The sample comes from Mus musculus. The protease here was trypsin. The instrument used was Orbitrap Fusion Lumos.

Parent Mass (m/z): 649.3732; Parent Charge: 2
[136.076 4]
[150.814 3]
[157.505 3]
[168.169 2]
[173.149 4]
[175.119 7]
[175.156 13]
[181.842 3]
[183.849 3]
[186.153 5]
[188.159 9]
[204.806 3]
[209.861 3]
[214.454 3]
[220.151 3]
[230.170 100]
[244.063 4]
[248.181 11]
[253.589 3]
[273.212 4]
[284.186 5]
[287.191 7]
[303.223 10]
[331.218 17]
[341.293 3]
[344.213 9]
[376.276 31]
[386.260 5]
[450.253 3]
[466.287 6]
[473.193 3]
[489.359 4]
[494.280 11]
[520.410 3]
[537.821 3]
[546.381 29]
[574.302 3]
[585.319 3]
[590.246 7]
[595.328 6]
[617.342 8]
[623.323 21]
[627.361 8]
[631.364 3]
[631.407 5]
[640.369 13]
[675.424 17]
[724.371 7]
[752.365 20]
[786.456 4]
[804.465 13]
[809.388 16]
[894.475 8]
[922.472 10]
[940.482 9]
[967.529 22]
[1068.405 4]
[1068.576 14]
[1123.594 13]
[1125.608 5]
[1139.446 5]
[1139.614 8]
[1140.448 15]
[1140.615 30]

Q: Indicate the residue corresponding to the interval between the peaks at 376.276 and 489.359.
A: The gap comes to 113.083. The residue that fits is leucine or isoleucine (L/I), residue mass 113.084.

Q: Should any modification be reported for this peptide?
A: Yes, record a TMT 6/10/11-plex tag on the N-terminus and a TMT 6/10/11-plex tag on K7.

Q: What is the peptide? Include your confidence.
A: (+229.16)-TYEEGLK(+229.16) (confidence 0.99)

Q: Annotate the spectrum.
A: 136.08 is imm(Y) | 230.17 is whole tag | 303.22 is a1 | 331.22 is b1 | 376.28 is y1 | 466.29 is a2 | 489.36 is y2 | 494.28 is b2 | 546.38 is y3 | 595.33 is a3 | 623.32 is b3 | 640.37 is precursor-18(2+) | 675.42 is y4 | 724.37 is a4 | 752.37 is b4 | 786.46 is y5-18 | 804.47 is y5 | 809.39 is b5 | 894.48 is a6 | 922.47 is b6 | 967.53 is y6

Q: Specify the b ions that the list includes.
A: b1, b2, b3, b4, b5 and b6.

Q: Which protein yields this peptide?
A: Stress-induced-phosphoprotein 1 (Stip1, Q60864), residues 94 to 100.

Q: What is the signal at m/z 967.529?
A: Identity of m/z 967.529: y6 - the last 6 residues (YEEGLK), charge 1+.